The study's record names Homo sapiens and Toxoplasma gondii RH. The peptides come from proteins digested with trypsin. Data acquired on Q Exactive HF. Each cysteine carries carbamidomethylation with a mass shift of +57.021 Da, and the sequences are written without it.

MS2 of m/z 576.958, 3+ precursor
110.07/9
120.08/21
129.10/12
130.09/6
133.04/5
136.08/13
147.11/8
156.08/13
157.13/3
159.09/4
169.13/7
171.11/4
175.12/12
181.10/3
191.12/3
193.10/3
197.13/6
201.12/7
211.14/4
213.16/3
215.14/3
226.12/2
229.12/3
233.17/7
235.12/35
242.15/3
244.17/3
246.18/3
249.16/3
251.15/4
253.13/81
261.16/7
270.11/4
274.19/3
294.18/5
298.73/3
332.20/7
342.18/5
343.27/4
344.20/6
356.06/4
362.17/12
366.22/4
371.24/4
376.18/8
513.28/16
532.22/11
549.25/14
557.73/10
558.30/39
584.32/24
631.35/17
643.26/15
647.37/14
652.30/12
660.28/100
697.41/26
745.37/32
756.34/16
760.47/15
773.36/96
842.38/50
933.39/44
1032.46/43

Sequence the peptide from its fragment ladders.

Converting the precursor at m/z 576.958 (3+) to neutral mass gives 1727.852 Da.

y ladder as read from the C-terminus, with water plus a proton (19.018) as the base:
y1 156.08: +137.06 = H
y2 253.13: +97.05 = P
y3 366.22: +113.09 = L/I
y4 513.28: +147.06 = F
y5 584.32: +71.04 = A
y6 697.41: +113.09 = L/I
Beyond the last y ion, up to the whole peptide (MH+): 1031.45 = a gap, not read here

b series | from N-terminus | start H+ (1.007):
b ion 532.22: +531.21 = a gap, not read here
b ion 660.28: +128.06 = Q
b ion 773.36: +113.08 = L/I
b ion 933.39: +160.03 = C(+57.02)
b ion 1032.46: +99.07 = V

What the steps support is [531.21]QLCVLAFLPH; they leave the rest open. Any L could be I.

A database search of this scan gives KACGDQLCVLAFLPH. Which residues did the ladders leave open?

- KAC[+57.0215]GD: calculated 531.211, observed 531.21
The peptide's calculated mass is 1727.849 Da.

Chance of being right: 0.99
Marked peaks: 156.08 is y1; 253.13 is y2; 366.22 is y3; 513.28 is y4; 584.32 is y5; 697.41 is y6; 532.22 is b5; 660.28 is b6; 773.36 is b7; 933.39 is b8; 1032.46 is b9; 235.12 is y2-18; 643.26 is b6-17; 756.34 is b7-17; 745.37 is a7; 211.14 is LP internal; 213.16 is VL internal; 233.17 is FL-28 internal; 242.15 is QL internal; 261.16 is FL internal; 332.20 is LAF internal; 110.07 is Imm-H; 120.08 is Imm-F; 133.04 is Imm-C(cam)